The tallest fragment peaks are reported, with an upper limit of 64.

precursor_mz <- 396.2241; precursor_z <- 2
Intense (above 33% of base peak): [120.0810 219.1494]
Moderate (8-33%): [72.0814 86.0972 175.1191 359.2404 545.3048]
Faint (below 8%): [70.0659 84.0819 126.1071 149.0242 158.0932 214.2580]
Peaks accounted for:
72.0814  imm(V)
86.0972  imm(L/I)
120.0810  imm(F)
158.0932  y1-NH3
175.1191  y1
219.1494  a2
359.2404  y3
545.3048  y5
Top candidate: FVADLAR [0.90]
Calculated monoisotopic mass: 790.4337 Da
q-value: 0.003
Stretches of unproven order: F1-V2, A3-D4, L5-A6

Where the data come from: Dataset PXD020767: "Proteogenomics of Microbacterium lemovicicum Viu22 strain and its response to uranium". The sample comes from Microbacterium sp. LEw-1055. Sample details: strain: Viu22. Digest: trypsin. Note that the instrument was Q Exactive HF.